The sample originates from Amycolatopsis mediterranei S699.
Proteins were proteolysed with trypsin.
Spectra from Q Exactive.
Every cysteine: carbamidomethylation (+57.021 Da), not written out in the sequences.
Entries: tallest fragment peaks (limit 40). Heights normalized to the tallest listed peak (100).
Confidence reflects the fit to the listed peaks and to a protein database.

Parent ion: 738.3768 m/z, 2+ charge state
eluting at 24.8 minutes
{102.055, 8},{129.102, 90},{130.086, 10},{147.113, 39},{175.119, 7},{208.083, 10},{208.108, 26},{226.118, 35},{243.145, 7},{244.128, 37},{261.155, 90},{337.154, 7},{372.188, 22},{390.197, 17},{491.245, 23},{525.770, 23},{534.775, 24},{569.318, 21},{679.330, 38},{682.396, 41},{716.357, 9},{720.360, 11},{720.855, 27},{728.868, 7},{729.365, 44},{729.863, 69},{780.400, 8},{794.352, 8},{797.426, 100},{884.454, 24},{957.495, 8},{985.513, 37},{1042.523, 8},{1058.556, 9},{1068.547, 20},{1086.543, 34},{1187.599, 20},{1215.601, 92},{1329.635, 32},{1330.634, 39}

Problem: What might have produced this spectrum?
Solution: RVQNALDSTTENK (prob. 99%)

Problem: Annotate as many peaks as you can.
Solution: {"102.06": "E immonium", "129.10": "y1-18", "130.09": "y1-17", "147.11": "y1", "243.15": "y2-18", "244.13": "y2-17", "261.16": "y2", "372.19": "y3-18", "390.20": "y3", "491.25": "y4", "534.78": "b10-18(2+)", "569.32": "b5", "679.33": "y6", "682.40": "b6", "729.37": "p-18(2+)", "729.86": "p-17(2+)", "780.40": "b7-17", "794.35": "y7", "797.43": "b7", "884.45": "b8", "985.51": "b9", "1058.56": "a10", "1068.55": "b10-18", "1086.54": "b10", "1187.60": "a11", "1215.60": "b11", "1329.64": "b12", "1330.63": "b12 13C"}

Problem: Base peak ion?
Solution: At m/z 797.426: b7, corresponding to the first 7 residues (RVQNALD), charge 1+.

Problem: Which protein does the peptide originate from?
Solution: TetR family transcriptional regulator (RAM_05670, A0A9R0U6H8), residues 80 to 92.